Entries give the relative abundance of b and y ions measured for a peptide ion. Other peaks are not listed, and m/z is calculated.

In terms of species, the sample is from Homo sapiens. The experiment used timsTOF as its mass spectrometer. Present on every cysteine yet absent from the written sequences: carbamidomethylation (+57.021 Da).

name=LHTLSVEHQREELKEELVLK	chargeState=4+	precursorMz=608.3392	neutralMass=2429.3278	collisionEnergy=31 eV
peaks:
251.150 (64) (b_2+), 352.198 (72) (b_3+), 359.265 (36) (y_3+), 472.349 (49) (y_4+), 486.310 (100) (y_8++), 730.435 (43) (y_6+),
757.433 (29) (y_12++), 780.425 (37) (b_7+), 825.962 (63) (y_13++), 858.529 (11) (y_7+), 983.534 (57) (y_16++)

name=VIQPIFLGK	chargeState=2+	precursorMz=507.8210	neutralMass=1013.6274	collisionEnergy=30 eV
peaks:
317.218 (34) (y_3+), 341.218 (48) (b_3+), 464.287 (100) (y_4+), 577.371 (43) (y_5+), 674.424 (52) (y_6+), 802.482 (34) (y_7+),
915.566 (25) (y_8+)

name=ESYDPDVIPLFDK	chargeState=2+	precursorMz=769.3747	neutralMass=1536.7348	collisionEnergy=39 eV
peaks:
409.208 (100) (y_3+), 495.172 (57) (b_4+), 522.292 (53) (y_4+), 592.225 (41) (b_5+), 619.345 (94) (y_5+), 707.252 (70) (b_6+),
732.429 (95) (y_6+), 806.320 (51) (b_7+), 831.497 (65) (y_7+), 919.404 (37) (b_8+), 946.524 (56) (y_8+), 1043.577 (43) (y_9+),
1158.604 (33) (y_10+)

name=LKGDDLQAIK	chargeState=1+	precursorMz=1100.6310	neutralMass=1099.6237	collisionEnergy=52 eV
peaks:
459.293 (100) (y_4+), 529.262 (78) (b_5+), 572.377 (58) (y_5+), 642.346 (62) (b_6+), 770.404 (13) (b_7+), 802.430 (78) (y_7+),
841.441 (86) (b_8+), 859.452 (34) (y_8+), 954.525 (77) (b_9+)

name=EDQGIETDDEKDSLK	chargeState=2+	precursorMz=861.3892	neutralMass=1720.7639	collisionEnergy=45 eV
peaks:
430.157 (76) (b_4+), 462.256 (100) (y_4+), 543.241 (48) (b_5+), 590.351 (39) (y_5+), 672.284 (52) (b_6+), 834.420 (87) (y_7+),
949.447 (42) (y_8+), 1003.385 (23) (b_9+), 1050.495 (40) (y_9+), 1179.538 (89) (y_10+), 1292.622 (51) (y_11+), 1349.643 (47) (y_12+)

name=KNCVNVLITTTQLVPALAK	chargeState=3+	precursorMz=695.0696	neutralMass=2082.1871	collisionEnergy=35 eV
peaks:
358.181 (71) (b_6++), 402.271 (42) (y_4+), 403.176 (15) (b_3+), 420.271 (78) (y_8++), 470.795 (35) (y_9++), 471.265 (34) (b_8++),
499.324 (66) (y_5+), 502.244 (43) (b_4+), 521.789 (100) (b_9++), 598.392 (38) (y_6+), 616.287 (30) (b_5+), 686.866 (41) (b_12++),
711.476 (41) (y_7+), 715.356 (42) (b_6+), 828.440 (28) (b_7+), 839.535 (6) (y_8+), 940.583 (44) (y_9+), 941.524 (31) (b_8+),
1041.630 (51) (y_10+), 1042.571 (13) (b_9+), 1142.678 (25) (y_11+)

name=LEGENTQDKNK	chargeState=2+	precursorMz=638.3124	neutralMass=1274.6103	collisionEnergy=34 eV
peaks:
300.155 (67) (b_3+), 389.251 (29) (y_3+), 429.198 (80) (b_4+), 504.278 (46) (y_4+), 632.336 (9) (y_5+), 644.289 (81) (b_6+),
733.384 (66) (y_6+), 847.427 (100) (y_7+), 1015.469 (35) (b_9+), 1033.491 (73) (y_9+), 1162.533 (19) (y_10+)

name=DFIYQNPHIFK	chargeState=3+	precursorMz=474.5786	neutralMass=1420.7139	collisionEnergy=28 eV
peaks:
263.103 (54) (b_2+), 294.181 (68) (y_2+), 442.243 (55) (y_7++), 544.324 (100) (y_4+), 641.377 (69) (y_5+), 755.420 (32) (y_6+),
883.478 (65) (y_7+), 1046.542 (41) (y_8+)

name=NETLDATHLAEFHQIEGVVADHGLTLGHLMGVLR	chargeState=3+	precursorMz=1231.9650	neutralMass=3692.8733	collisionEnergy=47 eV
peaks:
244.093 (82) (b_2+), 644.289 (72) (b_6+), 688.417 (67) (y_6+), 702.401 (70) (y_13++), 745.336 (79) (b_7+), 795.433 (82) (y_15++),
882.395 (55) (b_8+), 882.498 (97) (y_8+), 1003.484 (100) (b_18++), 1066.516 (49) (b_10+), 1096.630 (78) (y_10+), 1195.559 (42) (b_11+),
1266.735 (49) (y_12+), 1403.794 (78) (y_13+)